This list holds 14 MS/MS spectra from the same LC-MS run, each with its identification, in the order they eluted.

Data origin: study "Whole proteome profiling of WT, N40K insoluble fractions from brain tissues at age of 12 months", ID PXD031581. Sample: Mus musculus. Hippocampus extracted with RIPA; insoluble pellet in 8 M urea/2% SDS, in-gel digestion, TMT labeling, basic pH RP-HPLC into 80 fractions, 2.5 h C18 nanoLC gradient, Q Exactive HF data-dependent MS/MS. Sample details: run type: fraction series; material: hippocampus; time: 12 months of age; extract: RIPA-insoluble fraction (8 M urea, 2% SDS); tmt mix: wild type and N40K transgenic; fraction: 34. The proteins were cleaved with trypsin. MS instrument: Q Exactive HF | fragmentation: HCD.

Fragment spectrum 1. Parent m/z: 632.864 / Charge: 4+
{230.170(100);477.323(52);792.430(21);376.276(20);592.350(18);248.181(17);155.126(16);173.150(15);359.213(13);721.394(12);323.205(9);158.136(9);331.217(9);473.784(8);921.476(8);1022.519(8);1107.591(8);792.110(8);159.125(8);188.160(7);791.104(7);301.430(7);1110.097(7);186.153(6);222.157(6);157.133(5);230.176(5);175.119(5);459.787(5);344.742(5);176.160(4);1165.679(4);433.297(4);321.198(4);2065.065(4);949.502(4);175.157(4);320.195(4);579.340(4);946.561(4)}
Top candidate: (+229.16)-EK(+229.16)TETTK(+229.16)TEAEDTK(+229.16) as its M+1 isotope
Estimated probability: 99%
Theoretical neutral mass: 2526.4200 Da | Backbone bonds with an ion: 9 of 13 | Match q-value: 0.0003 | Protein's organism: Mus musculus
Peak annotations: {"tag ion": 230.170, "y2+": 477.323, "y5+": 792.430, "y1+": 376.276, "y3+": 592.350, "b1+": 359.213, "y4+": 721.394, "a1+": 331.217, "b4++": 473.784, "y6+": 921.476, "y7+": 1022.519, "b9+++": 579.340, "b4+": 946.561}

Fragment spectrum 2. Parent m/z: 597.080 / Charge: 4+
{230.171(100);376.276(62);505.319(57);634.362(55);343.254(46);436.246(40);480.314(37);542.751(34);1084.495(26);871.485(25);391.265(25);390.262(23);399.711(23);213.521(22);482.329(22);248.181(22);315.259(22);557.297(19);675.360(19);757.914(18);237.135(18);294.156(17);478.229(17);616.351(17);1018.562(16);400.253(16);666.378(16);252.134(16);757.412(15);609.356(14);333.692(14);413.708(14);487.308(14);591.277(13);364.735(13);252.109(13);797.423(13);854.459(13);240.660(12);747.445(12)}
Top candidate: (+229.16)-IRQEDGQGPRPSSIEEK(+229.16) as its M+1 isotope
Estimated probability: 99%
Theoretical neutral mass: 2383.2861 Da | Backbone bonds with an ion: 8 of 16 | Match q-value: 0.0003 | Protein's organism: Mus musculus
Peak annotations: {"tag ion": 230.171, "y1+": 376.276, "y2+": 505.319, "y3+": 634.362, "b1+": 343.254, "b5++": 436.246, "b5+": 871.485, "b2-NH3+": 482.329, "a1+": 315.259, "b8++": 557.297, "b10-NH3++": 675.360, "y12++ isotope": 757.914, "y3-H2O+": 616.351, "y7+": 1018.562, "y12++": 757.412, "y2-H2O+": 487.308, "b5-NH3+": 854.459, "y4+": 747.445}

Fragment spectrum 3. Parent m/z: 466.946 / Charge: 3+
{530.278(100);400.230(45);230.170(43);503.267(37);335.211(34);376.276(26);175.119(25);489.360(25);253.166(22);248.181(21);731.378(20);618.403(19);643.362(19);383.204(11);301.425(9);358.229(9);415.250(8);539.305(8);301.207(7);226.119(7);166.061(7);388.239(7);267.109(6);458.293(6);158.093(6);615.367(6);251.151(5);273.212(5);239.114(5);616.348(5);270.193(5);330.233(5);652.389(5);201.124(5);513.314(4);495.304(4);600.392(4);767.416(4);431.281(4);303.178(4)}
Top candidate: (+229.16)-QGDIHELK(+229.16) as its M+1 isotope
Estimated probability: 99%
Theoretical neutral mass: 1396.8080 Da | Backbone bonds with an ion: 7 of 7 | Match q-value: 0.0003
Peak annotations: {"b3+": 530.278, "tag ion": 230.170, "b7-NH3++": 503.267, "y1+": 376.276, "y2+": 489.360, "y3+": 618.403, "b4+": 643.362, "b1+": 358.229, "b2+": 415.250, "int HE": 267.109, "a4+": 615.367, "int IH": 251.151, "int HE-CO": 239.114, "a1+": 330.233, "y3-H2O+": 600.392}

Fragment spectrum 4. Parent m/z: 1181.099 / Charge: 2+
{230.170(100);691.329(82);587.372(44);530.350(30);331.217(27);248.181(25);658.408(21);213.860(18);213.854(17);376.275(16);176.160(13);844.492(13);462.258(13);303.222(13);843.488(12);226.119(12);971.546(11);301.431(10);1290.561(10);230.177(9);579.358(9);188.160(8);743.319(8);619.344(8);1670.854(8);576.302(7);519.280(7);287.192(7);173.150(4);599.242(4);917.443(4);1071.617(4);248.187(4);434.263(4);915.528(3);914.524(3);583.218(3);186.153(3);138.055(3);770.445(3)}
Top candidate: (+229.16)-TMGGDPQNSGDVGAGQAGPGK(+229.16) as its M+2 isotope
Estimated probability: 85%
Other contenders: (+229.16)-TMGGDPQN(+0.98)SGDVGAGQAGPGK(+229.16) as its M+1 isotope, probability 10%
Theoretical neutral mass: 2358.1640 Da | Backbone bonds with an ion: 12 of 20 | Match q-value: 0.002 | Protein's organism: Mus musculus
Peak annotations under the best match: {"tag ion": 230.170, "b5+": 691.329, "y4+": 587.372, "y3+": 530.350, "b1+": 331.217, "y5+": 658.408, "y1+": 376.275, "y7+ isotope": 844.492, "b2+": 462.258, "a1+": 303.222, "y7+": 843.488, "int PQ": 226.119, "y9+": 971.546, "b4+": 576.302, "b3+": 519.280, "int PQNSGD": 599.242, "a2+": 434.263, "y8+ isotope": 915.528, "y8+": 914.524}

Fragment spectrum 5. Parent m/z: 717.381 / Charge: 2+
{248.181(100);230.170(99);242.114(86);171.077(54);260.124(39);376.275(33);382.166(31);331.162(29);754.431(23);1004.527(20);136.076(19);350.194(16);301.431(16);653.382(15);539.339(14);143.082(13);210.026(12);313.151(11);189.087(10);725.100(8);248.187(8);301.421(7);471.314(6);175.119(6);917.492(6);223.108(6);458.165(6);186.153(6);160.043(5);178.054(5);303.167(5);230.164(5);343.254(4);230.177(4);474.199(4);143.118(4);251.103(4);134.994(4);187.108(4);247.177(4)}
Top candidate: STAAVSYTNYK(+229.16)
Estimated probability: 99%
Theoretical neutral mass: 1432.7401 Da | Backbone bonds with an ion: 9 of 10 | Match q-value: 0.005 | Protein's organism: Mus musculus
Peak annotations: {"tag ion": 230.170, "b3-H2O+": 242.114, "b2-H2O+": 171.077, "b3+": 260.124, "y1+": 376.275, "b4+": 331.162, "y4+": 754.431, "y6+": 1004.527, "imm. Y": 136.076, "y3+": 653.382, "y2+": 539.339, "int AA": 143.082, "b4-H2O+": 313.151, "b2+": 189.087, "y5+": 917.492, "int SY-CO": 223.108, "a4+": 303.167, "int SY": 251.103, "int VS": 187.108}

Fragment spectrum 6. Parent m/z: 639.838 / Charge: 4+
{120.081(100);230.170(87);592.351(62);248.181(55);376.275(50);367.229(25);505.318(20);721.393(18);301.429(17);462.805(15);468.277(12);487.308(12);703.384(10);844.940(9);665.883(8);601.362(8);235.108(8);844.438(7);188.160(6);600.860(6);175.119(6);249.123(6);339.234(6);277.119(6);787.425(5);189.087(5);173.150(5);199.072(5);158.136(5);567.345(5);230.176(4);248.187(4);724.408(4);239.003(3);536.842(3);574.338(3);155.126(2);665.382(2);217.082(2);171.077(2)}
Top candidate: (+229.16)-HTVK(+229.16)FEEQDDFESEK(+229.16) as its M+1 isotope
Estimated probability: 99%
Theoretical neutral mass: 2554.3160 Da | Backbone bonds with an ion: 11 of 14 | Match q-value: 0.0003 | Protein's organism: Mus musculus
Peak annotations: {"imm. F": 120.081, "tag ion": 230.170, "y3+": 592.351, "y1+": 376.275, "b1+": 367.229, "y2+": 505.318, "y4+": 721.393, "b4++": 462.805, "b2+": 468.277, "y2-H2O+": 487.308, "y4-H2O+": 703.384, "b10++ isotope": 844.940, "b7++ isotope": 665.883, "b6++ isotope": 601.362, "b10++": 844.438, "b6++": 600.860, "int FE-CO": 249.123, "a1+": 339.234, "int FE": 277.119, "int ES-CO": 189.087, "int ES-H2O": 199.072, "b3+": 567.345, "y3-H2O+": 574.338, "b7++": 665.382, "int ES": 217.082}

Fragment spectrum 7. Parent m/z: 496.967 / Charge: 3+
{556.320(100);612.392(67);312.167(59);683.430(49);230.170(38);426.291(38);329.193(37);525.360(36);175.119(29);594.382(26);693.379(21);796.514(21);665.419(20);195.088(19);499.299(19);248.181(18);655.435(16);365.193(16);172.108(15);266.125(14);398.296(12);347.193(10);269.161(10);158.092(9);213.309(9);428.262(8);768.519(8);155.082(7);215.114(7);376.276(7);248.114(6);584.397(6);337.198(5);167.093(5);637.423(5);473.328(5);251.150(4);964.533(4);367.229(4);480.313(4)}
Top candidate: (+229.16)-PVVSALHGAVPGR
Estimated probability: 99%
Theoretical neutral mass: 1487.8775 Da | Backbone bonds with an ion: 10 of 12 | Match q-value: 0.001 | Protein's organism: Mus musculus
Peak annotations: {"y6+": 556.320, "b4+": 612.392, "y3-NH3+": 312.167, "b5+": 683.430, "tag ion": 230.170, "b2+": 426.291, "y3+": 329.193, "b3+": 525.360, "y1+": 175.119, "b4-H2O+": 594.382, "y7+": 693.379, "b6+": 796.514, "b5-H2O+": 665.419, "int HG": 195.088, "y5+": 499.299, "a5+": 655.435, "int HGAV": 365.193, "int HGA": 266.125, "a2+": 398.296, "y7++": 347.193, "y1-NH3+": 158.092, "y4+": 428.262, "a6+": 768.519, "int PG": 155.082, "y2-NH3+": 215.114, "a4+": 584.397, "int HG-CO": 167.093, "int LH": 251.150, "y10+": 964.533}

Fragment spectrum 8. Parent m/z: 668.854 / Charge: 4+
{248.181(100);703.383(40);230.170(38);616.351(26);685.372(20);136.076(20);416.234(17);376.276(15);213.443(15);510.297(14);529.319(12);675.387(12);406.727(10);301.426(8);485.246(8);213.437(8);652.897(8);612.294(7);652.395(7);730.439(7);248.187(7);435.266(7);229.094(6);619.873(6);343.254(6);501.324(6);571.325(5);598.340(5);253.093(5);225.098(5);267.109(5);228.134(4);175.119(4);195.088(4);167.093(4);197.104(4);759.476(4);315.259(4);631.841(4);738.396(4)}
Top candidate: (+229.16)-GEISSHELNNVQDNEMLRK(+229.16) as its M+1 isotope
Estimated probability: 95%
Theoretical neutral mass: 2670.3801 Da | Backbone bonds with an ion: 9 of 18 | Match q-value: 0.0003 | Protein's organism: Mus musculus
Peak annotations: {"b5+": 703.383, "tag ion": 230.170, "b4+": 616.351, "b5-H2O+": 685.372, "b2+": 416.234, "y1+": 376.276, "y6++": 510.297, "b3+": 529.319, "a5+": 675.387, "b7++": 485.246, "a3+": 501.324, "b4-H2O+": 598.340, "y4-NH3+": 759.476, "y8++": 631.841, "y10++": 738.396}

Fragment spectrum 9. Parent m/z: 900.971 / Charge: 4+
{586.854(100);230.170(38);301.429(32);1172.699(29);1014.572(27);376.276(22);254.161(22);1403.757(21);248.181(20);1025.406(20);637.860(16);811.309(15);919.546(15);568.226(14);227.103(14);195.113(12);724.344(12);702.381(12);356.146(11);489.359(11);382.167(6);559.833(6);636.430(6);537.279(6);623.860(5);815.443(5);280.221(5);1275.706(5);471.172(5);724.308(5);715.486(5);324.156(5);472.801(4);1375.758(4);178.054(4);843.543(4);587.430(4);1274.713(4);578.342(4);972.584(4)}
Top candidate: (+229.16)-K(+229.16)QQESSQEPPEEDQDVDPRGPEFLK(+229.16) as its M+1 isotope
Estimated probability: 99%
Theoretical neutral mass: 3598.8360 Da | Backbone bonds with an ion: 12 of 24 | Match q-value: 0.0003 | Protein's organism: Mus musculus
Peak annotations: {"y8++": 586.854, "tag ion": 230.170, "y8+": 1172.699, "y1+": 376.276, "int PR": 254.161, "b8+": 1403.757, "b7++": 637.860, "y6+": 919.546, "int PPEED": 568.226, "int EP": 227.103, "int PP": 195.113, "b8++": 702.381, "int PEE": 356.146, "y2+": 489.359, "y3+": 636.430, "int PRGPE": 537.279, "y12++": 815.443, "b7+ isotope": 1275.706, "int PEED": 471.172, "b2+": 715.486, "int EPP": 324.156, "a8+": 1375.758, "b3+": 843.543, "b1+": 587.430, "b7+": 1274.713, "y8-NH3++": 578.342, "b4+": 972.584}

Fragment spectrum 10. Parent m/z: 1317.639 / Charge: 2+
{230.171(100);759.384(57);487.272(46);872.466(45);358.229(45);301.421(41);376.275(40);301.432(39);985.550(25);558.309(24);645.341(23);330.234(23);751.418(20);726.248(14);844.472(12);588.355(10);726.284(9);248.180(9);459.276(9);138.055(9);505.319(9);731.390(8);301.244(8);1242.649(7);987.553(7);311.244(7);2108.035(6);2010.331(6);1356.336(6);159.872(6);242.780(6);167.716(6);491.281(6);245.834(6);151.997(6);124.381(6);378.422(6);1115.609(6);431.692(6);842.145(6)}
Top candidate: (+229.16)-QEASNLLQESNC(+57.02)SQYM(+15.99)EK(+229.16) as its M+1 isotope
Estimated probability: 98%
Theoretical neutral mass: 2632.2515 Da | Backbone bonds with an ion: 10 of 17 | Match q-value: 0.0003 | Protein's organism: Mus musculus
Peak annotations: {"tag ion": 230.171, "b5+": 759.384, "b2+": 487.272, "b6+": 872.466, "b1+": 358.229, "y1+": 376.275, "b7+": 985.550, "b3+": 558.309, "b4+": 645.341, "a1+": 330.234, "y4-CH4SO+": 751.418, "a6+": 844.472, "y3-CH4SO+": 588.355, "a2+": 459.276, "y2+": 505.319, "a5+": 731.390, "b9+": 1242.649}

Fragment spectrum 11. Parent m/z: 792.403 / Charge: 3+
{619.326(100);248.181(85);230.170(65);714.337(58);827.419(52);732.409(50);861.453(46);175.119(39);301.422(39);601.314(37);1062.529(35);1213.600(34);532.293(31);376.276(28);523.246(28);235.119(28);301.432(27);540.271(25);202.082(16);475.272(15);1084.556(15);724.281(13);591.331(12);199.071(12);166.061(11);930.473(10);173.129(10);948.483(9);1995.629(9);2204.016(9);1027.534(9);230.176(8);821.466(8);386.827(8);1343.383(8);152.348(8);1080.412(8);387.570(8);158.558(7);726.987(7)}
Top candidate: (+229.16)-SSAGSLESNVEGSIISSPHMR as its M+1 isotope
Estimated probability: 99%
Theoretical neutral mass: 2373.1797 Da | Backbone bonds with an ion: 14 of 20 | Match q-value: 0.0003 | Protein's organism: Mus musculus
Peak annotations: {"b5+": 619.326, "tag ion": 230.170, "y6+": 714.337, "y7+": 827.419, "b6+": 732.409, "b7+": 861.453, "y1+": 175.119, "b5-H2O+": 601.314, "b9+": 1062.529, "y11+": 1213.600, "b4+": 532.293, "y4-NH3+": 523.246, "int PH": 235.119, "y4+": 540.271, "int SN": 202.082, "b3+": 475.272, "y10+": 1084.556, "a5+": 591.331, "b8-H2O+": 930.473, "b8+": 948.483, "y9+": 1027.534}

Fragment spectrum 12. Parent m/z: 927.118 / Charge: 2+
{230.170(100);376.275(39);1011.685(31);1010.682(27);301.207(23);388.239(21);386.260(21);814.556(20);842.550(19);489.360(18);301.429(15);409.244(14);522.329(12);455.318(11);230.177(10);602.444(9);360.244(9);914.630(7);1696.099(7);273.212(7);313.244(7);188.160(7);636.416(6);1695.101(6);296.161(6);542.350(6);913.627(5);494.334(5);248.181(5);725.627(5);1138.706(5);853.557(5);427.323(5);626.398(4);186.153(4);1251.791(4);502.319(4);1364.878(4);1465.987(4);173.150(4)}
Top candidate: (+229.16)-ASPK(+229.16)PPTLIIK(+229.16) as its M+1 isotope
Estimated probability: 99%
Theoretical neutral mass: 1851.2166 Da | Backbone bonds with an ion: 7 of 10 | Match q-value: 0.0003 | Protein's organism: Mus musculus
Peak annotations: {"tag ion": 230.170, "y1+": 376.275, "y7+ isotope": 1011.685, "y7+": 1010.682, "b1+": 301.207, "b2+": 388.239, "a4+": 814.556, "b4+": 842.550, "y2+": 489.360, "int PPTL": 409.244, "int PPTLI": 522.329, "y3+": 602.444, "a2+": 360.244, "y6+ isotope": 914.630, "a1+": 273.212, "int PPT": 296.161, "int SPK(+229.16)": 542.350, "y6+": 913.627}

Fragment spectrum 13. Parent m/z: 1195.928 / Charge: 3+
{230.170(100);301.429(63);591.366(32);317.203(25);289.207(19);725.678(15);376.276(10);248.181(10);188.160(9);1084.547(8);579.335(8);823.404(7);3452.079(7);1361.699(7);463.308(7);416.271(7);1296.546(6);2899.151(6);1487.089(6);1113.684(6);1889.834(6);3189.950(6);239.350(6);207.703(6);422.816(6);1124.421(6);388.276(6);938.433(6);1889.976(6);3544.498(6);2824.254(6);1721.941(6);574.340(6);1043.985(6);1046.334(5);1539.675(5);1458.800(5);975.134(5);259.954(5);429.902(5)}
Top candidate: (+229.16)-SVYEDDDNEATGNK(+229.16)IDYIYNTDQSK(+229.16) as its M+1 isotope
Estimated probability: 85%
Theoretical neutral mass: 3583.7411 Da | Backbone bonds with an ion: 10 of 24 | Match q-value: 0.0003 | Protein's organism: Mus musculus
Peak annotations: {"tag ion": 230.170, "y3+": 591.366, "b1+": 317.203, "a1+": 289.207, "y1+": 376.276, "y7+": 1084.547, "b3+": 579.335, "b5+": 823.404, "y2+": 463.308, "b2+": 416.271, "b9+": 1296.546, "a2+": 388.276, "b6+": 938.433, "y3-NH3+": 574.340}

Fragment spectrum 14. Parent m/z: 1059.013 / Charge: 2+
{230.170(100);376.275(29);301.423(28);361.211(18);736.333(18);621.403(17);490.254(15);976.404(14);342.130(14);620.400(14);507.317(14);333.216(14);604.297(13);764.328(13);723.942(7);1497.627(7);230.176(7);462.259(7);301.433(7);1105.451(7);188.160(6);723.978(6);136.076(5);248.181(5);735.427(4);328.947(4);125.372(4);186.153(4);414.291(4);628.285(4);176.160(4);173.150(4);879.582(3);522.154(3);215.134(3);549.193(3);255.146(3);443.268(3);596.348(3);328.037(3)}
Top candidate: (+229.16)-MENC(+57.02)PDELYDIMK(+229.16) as its M+1 isotope
Estimated probability: 99%
Theoretical neutral mass: 2115.0092 Da | Backbone bonds with an ion: 10 of 12 | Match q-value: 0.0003 | Protein's organism: Mus musculus
Peak annotations: {"tag ion": 230.170, "y1+": 376.275, "b1+": 361.211, "a4+": 736.333, "y3+ isotope": 621.403, "b2+": 490.254, "b6+": 976.404, "int PDE": 342.130, "y3+": 620.400, "y2+": 507.317, "a1+": 333.216, "b3+": 604.297, "b4+": 764.328, "a2+": 462.259, "b7+": 1105.451, "imm. Y": 136.076, "y4+": 735.427}